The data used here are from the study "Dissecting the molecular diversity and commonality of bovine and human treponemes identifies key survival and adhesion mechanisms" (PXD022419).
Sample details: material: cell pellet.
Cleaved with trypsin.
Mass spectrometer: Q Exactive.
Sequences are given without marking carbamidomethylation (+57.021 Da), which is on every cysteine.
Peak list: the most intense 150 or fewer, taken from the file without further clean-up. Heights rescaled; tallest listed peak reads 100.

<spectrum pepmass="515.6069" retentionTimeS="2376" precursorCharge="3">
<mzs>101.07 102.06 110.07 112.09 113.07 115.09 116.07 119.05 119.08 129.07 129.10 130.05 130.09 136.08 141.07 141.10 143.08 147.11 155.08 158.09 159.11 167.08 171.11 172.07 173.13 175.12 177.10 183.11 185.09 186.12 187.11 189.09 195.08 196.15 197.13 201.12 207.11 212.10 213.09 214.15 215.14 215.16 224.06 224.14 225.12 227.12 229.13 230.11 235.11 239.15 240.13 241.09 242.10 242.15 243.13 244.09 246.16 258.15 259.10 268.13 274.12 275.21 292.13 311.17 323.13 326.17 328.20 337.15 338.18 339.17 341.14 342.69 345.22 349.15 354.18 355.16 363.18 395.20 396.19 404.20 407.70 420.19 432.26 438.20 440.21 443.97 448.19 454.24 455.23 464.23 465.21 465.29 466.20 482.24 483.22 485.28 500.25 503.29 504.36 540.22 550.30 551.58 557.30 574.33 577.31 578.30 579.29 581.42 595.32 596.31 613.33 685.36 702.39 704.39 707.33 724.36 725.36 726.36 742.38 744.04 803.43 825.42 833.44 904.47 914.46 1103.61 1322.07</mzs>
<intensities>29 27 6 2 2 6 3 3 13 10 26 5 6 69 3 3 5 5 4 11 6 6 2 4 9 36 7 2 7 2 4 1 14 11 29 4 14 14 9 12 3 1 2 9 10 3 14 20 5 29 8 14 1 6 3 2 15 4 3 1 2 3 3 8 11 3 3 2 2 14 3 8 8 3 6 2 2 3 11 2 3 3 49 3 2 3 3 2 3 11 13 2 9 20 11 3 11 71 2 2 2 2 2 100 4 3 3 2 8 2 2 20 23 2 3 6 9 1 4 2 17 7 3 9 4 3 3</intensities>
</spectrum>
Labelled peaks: 175.12: y1, 246.16: y2, 345.22: y3, 432.26: y4, 503.29: y5, 574.33: y6, 702.39: y7, 803.43: y8, 595.32: y12^2, 242.15: b2, 500.25: b5, 613.33: b6, 742.38: b7, 158.09: y1-NH3, 229.13: y2-NH3, 485.28: y5-H2O, 557.30: y6-NH3, 685.36: y7-NH3, 342.69: y7-H2O^2, 914.46: y9-H2O, 224.14: b2-H2O, 225.12: b2-NH3, 338.18: b3-H2O, 339.17: b3-NH3, 395.20: b4-H2O, 396.19: b4-NH3, 482.24: b5-H2O, 483.22: b5-NH3, 596.31: b6-NH3, 724.36: b7-H2O, 825.42: b8-H2O, 101.07: a1, 214.15: a2, 328.20: a3, 115.09: internal-AA-CO, 143.08: internal-AA, 159.11: internal-SV-CO, 171.11: internal-VA, 172.07: internal-NG, 173.13: internal-SI-CO, 183.11: internal-SI-H2O, 187.11: internal-SV, 201.12: internal-SI, 212.10: internal-TQ-H2O, 215.14: internal-IE-CO, 230.11: internal-TQ, 240.13: internal-GSI-H2O, 241.09: internal-NGS-H2O, 243.13: internal-IE, 258.15: internal-GSI, 259.10: internal-NGS, 102.06: imm(E), 112.09: imm(R-NH3), 215.16: a2 isotope, 242.10: internal-NGS-H2O isotope
Candidate sequences:
1) QLNGSIETQAASVAR, 0.99
Elemental formula: C63H109N21O24
Calculated mass: 1543.7954 Da
Precursor mass error: +2.2 ppm
Bond coverage: 12 of 14
Measured neutral mass: 1543.799 Da